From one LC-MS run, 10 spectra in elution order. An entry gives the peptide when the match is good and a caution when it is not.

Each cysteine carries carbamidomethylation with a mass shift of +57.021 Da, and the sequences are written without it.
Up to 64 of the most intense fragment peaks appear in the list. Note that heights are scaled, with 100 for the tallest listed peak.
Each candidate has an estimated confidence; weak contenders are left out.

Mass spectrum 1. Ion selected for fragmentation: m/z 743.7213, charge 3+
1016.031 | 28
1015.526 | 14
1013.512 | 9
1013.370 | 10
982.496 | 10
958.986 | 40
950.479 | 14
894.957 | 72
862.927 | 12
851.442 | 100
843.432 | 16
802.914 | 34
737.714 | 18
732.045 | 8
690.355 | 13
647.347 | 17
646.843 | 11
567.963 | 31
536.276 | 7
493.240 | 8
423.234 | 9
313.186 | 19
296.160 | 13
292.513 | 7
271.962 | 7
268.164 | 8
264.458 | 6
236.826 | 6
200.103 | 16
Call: QALQSPPQSPGRPNGSGLANPR - 90%
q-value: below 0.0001
Stretches of unproven order: Q1-A2, P7-Q8, P10-R12, P13-R22
Assignments:
* 200.103 = b2
* 296.160 = b3-NH3
* 313.186 = b3
* 423.234 = b4-H2O
* 646.843 = y13++
* 647.347 = y13++ 13C
* 690.355 = y14++
* 737.714 = precursor-H2O+++
* 802.914 = y16++
* 851.442 = y17++
* 894.957 = y18++
* 950.479 = y19-NH3++
* 958.986 = y19++
* 982.496 = y10
* 1015.526 = y20++
* 1016.031 = y20++ 13C

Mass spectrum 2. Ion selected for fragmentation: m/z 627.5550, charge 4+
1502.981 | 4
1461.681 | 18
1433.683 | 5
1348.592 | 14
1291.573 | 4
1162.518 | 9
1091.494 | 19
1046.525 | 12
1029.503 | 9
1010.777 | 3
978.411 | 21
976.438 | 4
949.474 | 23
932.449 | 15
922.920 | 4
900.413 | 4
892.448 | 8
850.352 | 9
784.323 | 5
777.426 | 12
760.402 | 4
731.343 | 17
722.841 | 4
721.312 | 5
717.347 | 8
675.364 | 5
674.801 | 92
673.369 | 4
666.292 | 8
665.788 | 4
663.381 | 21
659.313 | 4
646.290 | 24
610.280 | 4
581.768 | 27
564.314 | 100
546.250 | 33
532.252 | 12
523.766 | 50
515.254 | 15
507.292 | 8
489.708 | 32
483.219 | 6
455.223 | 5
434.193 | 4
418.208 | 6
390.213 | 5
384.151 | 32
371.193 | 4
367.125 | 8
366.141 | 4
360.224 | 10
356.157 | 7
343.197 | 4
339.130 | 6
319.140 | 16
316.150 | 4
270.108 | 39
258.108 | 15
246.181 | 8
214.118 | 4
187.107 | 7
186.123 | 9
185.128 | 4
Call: SVEMHHEQLAEGLPGDNVGFNVK - 99%
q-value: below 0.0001
Stretches of unproven order: S1-V2, M4-H6, V22-K23
Assignments:
* 185.128 = int(LA)
* 186.123 = int(NV-CO)
* 187.107 = b2
* 214.118 = int(NV)
* 246.181 = y2
* 258.108 = int(EQ)
* 270.108 = int(PGD)
* 316.150 = b3
* 319.140 = int(GFN)
* 343.197 = y3-NH3
* 360.224 = y3
* 371.193 = int(EQL)
* 384.151 = int(PGDN)
* 418.208 = int(NVGF)
* 483.219 = int(PGDNV)
* 489.708 = b8++
* 507.292 = y4
* 515.254 = y10-NH3++
* 523.766 = y10++
* 546.250 = b9++
* 564.314 = y5
* 581.768 = b10++
* 646.290 = b11++
* 663.381 = y6
* 666.292 = b12-NH3++
* 674.801 = b12++
* 721.312 = b6
* 731.343 = b13++
* 760.402 = y7-NH3
* 777.426 = y7
* 850.352 = b7
* 892.448 = y8
* 922.920 = b17++
* 932.449 = y9-NH3
* 949.474 = y9
* 978.411 = b8
* 1029.503 = y10-NH3
* 1046.525 = y10
* 1091.494 = b9
* 1291.573 = b11
* 1348.592 = b12
* 1433.683 = a13
* 1461.681 = b13

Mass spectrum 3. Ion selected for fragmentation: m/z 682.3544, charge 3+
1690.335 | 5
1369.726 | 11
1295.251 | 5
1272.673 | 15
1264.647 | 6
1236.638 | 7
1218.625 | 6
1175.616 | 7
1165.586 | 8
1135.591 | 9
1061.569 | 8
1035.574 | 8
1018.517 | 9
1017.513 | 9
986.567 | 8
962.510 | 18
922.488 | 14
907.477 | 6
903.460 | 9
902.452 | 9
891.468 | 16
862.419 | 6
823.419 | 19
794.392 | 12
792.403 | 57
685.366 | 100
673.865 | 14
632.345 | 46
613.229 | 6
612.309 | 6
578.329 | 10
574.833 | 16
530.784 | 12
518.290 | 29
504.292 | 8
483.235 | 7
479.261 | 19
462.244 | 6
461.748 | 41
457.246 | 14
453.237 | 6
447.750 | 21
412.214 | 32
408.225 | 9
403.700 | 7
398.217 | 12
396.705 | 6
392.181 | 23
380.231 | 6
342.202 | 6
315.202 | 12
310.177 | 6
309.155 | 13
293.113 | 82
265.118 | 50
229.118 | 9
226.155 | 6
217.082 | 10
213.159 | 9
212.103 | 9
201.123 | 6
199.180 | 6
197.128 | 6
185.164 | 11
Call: YEVIGNPPNVAVPTHFYK - 99%
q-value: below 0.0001
Stretches of unproven order: Y1-E2, I4-N6, P13-H15, Y17-K18
Assignments:
* 185.164 = int(VI-CO)
* 197.128 = int(VP)
* 201.123 = int(EV-CO)
* 212.103 = int(NP)
* 213.159 = int(VI)
* 229.118 = int(EV)
* 265.118 = a2
* 293.113 = b2
* 309.155 = int(NPP)
* 310.177 = y2
* 342.202 = int(EVI)
* 392.181 = b3
* 396.705 = y6++
* 408.225 = int(PPNV)
* 457.246 = y3
* 479.261 = int(PPNVA)
* 483.235 = int(PTHF)
* 578.329 = int(PPNVAV)
* 685.366 = y12++
* 792.403 = y6
* 891.468 = y7
* 962.510 = y8
* 1061.569 = y9
* 1175.616 = y10
* 1272.673 = y11
* 1369.726 = y12

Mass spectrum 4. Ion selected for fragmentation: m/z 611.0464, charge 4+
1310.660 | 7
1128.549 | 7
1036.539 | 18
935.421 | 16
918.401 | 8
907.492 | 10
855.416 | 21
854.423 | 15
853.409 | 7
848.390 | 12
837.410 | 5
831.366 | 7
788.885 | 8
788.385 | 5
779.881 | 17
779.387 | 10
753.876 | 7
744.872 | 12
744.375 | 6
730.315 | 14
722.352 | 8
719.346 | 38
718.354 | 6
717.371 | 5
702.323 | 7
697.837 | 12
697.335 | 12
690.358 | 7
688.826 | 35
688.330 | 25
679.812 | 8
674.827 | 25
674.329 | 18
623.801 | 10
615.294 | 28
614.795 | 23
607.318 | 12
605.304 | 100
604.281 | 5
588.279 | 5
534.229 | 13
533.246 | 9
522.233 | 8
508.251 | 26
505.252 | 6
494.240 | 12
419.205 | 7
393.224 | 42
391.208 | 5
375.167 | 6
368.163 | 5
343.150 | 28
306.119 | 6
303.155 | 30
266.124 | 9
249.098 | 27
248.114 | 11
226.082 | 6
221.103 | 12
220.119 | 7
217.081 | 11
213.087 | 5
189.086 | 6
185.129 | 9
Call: QHGIDALHPGYGFLSENPDFAR - 90%
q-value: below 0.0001
Stretches of unproven order: Q1-H2, G3-G12, F20-R22
Assignments:
* 185.129 = int(AL)
* 189.086 = int(SE-CO)
* 213.087 = int(PD)
* 217.081 = int(SE)
* 248.114 = b2-H2O
* 249.098 = b2-NH3
* 266.124 = b2
* 303.155 = y5++
* 306.119 = b3-NH3
* 368.163 = int(YGF)
* 375.167 = int(PGYG)
* 393.224 = y3
* 419.205 = b4-NH3
* 508.251 = y4
* 522.233 = int(PGYGF)
* 533.246 = b5-H2O
* 534.229 = b5-NH3
* 588.279 = y5-NH3
* 604.281 = b6-H2O
* 605.304 = y5
* 614.795 = b12-H2O++
* 615.294 = b12-NH3++
* 623.801 = b12++
* 688.330 = b13-H2O++
* 688.826 = b13-NH3++
* 697.335 = b13++
* 697.837 = b13++ 13C
* 702.323 = y6-NH3
* 717.371 = b7-H2O
* 718.354 = b7-NH3
* 719.346 = y6
* 744.872 = b14-H2O++
* 753.876 = b14++
* 788.385 = b15-H2O++
* 788.885 = b15-NH3++
* 831.366 = y7-NH3
* 848.390 = y7
* 853.409 = b16-NH3++
* 854.423 = b8-H2O
* 855.416 = b8-NH3
* 918.401 = y8-NH3
* 935.421 = y8

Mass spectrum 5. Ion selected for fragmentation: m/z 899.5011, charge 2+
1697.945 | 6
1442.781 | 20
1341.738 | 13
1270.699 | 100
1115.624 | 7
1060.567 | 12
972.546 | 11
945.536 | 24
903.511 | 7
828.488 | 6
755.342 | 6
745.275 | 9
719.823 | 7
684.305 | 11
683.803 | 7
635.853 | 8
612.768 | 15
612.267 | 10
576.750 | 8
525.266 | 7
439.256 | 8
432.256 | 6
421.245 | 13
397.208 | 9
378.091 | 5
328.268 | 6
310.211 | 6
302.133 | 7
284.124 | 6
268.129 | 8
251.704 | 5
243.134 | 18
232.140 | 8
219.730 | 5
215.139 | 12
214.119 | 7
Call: ELITAPLDGTILEGVTR - 90%
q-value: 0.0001
Stretches of unproven order: E1-L2, P6-L7, G9-E13, G14-R17
Assignments:
* 215.139 = a2
* 243.134 = b2
* 397.208 = int(APLD)
* 432.256 = y4
* 439.256 = b4-H2O
* 635.853 = y12++
* 945.536 = y9
* 1060.567 = y10
* 1270.699 = y12
* 1341.738 = y13
* 1442.781 = y14

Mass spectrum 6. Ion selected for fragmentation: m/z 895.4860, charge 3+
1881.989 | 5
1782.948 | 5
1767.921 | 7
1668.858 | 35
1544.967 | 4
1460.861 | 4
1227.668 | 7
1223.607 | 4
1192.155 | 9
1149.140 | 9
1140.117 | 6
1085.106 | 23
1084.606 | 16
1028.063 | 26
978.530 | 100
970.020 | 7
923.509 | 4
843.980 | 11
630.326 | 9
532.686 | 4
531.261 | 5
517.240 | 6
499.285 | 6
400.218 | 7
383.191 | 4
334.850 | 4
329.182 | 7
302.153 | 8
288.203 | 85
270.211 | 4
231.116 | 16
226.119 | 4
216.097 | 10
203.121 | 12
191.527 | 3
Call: VMASQLVPGDLVLFTTGDRIPADIR - 90%
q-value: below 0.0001
Stretches of unproven order: V1-M2, S4-Q5, P8-D10, L11-D23, I24-R25
Assignments:
* 203.121 = a2
* 216.097 = int(SQ)
* 231.116 = b2
* 288.203 = y2
* 302.153 = b3
* 329.182 = int(SQL)
* 383.191 = int(PGDL)
* 400.218 = int(ASQL)
* 517.240 = b5
* 630.326 = b6
* 843.980 = y15++
* 970.020 = y18-NH3++
* 978.530 = y18++
* 1028.063 = y19++
* 1084.606 = y20++
* 1085.106 = y20++ 13C
* 1140.117 = y21-NH3++
* 1192.155 = y22++
* 1227.668 = y23++

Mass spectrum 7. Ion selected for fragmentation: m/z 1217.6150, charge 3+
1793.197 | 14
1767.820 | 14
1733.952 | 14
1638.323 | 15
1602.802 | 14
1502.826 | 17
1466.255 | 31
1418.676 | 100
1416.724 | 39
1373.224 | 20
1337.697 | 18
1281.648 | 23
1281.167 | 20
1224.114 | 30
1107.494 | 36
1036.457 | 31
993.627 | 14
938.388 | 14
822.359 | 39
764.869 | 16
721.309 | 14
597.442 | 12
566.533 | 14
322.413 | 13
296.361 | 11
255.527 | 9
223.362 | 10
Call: FTQAGSEVSALLGRIPSAVGYQPTLAVDMGAMQER - 60%
Assignments:
* 721.309 = b7
* 764.869 = y14-H2O++
* 822.359 = y7
* 1036.457 = y9
* 1107.494 = y10
* 1224.114 = y23++
* 1418.676 = y13

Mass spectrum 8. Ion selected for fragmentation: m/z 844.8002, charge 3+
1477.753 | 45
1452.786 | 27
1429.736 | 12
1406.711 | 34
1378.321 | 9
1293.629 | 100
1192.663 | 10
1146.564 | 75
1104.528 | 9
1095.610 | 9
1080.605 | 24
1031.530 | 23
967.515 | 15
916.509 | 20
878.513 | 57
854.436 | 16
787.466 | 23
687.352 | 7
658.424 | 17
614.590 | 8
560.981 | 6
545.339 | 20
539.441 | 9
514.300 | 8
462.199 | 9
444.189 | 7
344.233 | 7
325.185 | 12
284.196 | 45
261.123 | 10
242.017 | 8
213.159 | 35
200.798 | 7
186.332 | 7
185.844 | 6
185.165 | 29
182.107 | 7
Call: SKGEQPVQLLPYNSLPFVGLAFK - 60%
Assignments:
* 854.436 = b8
* 878.513 = y8
* 967.515 = b9
* 1080.605 = b10
* 1192.663 = y11
* 1452.786 = y13
Likely co-fragmented peptide: LVALFDDEEIGSLLR (2+), giving b2 213.159, b3 284.196, y5 545.339, y6 658.424, y7 787.466, y8 916.509, y9 1031.530, y10 1146.564, y11 1293.629, y12 1406.711, y13 1477.753

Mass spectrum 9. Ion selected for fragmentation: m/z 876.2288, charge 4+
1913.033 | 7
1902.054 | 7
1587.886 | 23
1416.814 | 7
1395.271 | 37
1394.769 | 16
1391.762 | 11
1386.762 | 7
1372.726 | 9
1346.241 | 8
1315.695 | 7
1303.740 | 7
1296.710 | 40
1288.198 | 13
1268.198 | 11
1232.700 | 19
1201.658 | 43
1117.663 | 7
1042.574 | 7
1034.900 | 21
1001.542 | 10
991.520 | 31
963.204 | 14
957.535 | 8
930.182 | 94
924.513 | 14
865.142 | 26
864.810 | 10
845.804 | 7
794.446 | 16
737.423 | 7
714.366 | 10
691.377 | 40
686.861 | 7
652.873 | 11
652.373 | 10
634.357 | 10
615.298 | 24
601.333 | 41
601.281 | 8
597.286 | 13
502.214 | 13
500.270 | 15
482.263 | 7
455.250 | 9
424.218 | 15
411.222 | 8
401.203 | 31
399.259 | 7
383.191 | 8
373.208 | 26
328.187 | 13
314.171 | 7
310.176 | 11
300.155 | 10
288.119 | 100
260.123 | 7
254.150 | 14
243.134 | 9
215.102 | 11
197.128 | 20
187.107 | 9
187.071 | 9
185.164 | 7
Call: TGEIVDVPVGPELLGRVVDALGNPIDGKGPINYK - 90%
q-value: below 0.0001
Stretches of unproven order: T1-E3, P11-L21, P24-I25, D26-K28, P30-I31, Y33-K34
Assignments:
* 187.071 = int(GE)
* 187.107 = int(VD-CO)
* 197.128 = int(VP)
* 215.102 = int(VD)
* 243.134 = int(EI)
* 254.150 = int(PVG)
* 260.123 = a3
* 288.119 = b3
* 300.155 = int(GEI)
* 310.176 = y2
* 314.171 = int(VDV)
* 328.187 = int(IVD)
* 373.208 = a4
* 383.191 = b4-H2O
* 401.203 = b4
* 411.222 = int(VDVP)
* 424.218 = y3
* 482.263 = b5-H2O
* 500.270 = b5
* 597.286 = b6-H2O
* 601.333 = y11++
* 615.298 = b6
* 634.357 = y5
* 686.861 = y13++
* 691.377 = y6
* 714.366 = b7
* 845.804 = y24+++
* 864.810 = y25+++
* 865.142 = y25+++ 13C
* 930.182 = y27+++
* 963.204 = y28+++
* 991.520 = y9
* 1001.542 = y29+++
* 1201.658 = y11
* 1268.198 = y24++
* 1288.198 = y25-NH3++
* 1296.710 = y25++
* 1315.695 = y12
* 1346.241 = y26++
* 1372.726 = y13
* 1394.769 = y27++
* 1395.271 = y27++ 13C

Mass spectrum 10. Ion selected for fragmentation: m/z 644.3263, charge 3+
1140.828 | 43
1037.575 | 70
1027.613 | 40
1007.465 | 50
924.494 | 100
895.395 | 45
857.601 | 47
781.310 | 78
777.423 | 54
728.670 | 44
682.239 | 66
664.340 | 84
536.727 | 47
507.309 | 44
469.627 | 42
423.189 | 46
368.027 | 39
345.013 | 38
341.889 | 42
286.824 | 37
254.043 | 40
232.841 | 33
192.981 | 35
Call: DHEGQDVLLFIDNIFR - 90%
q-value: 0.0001
Stretches of unproven order: D1-D6, D12-R16
Assignments:
* 664.340 = y5
* 682.239 = b6
* 777.423 = y6
* 781.310 = b7
* 924.494 = y7
* 1037.575 = y8

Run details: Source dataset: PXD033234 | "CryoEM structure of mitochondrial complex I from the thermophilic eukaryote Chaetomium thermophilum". The sample originates from Thermochaetoides thermophila. Recorded for this sample: material: purified mitochondrial complex I. Digestion enzyme: trypsin. Fragmentation was carried out by HCD, with Orbitrap Fusion Lumos as the instrument.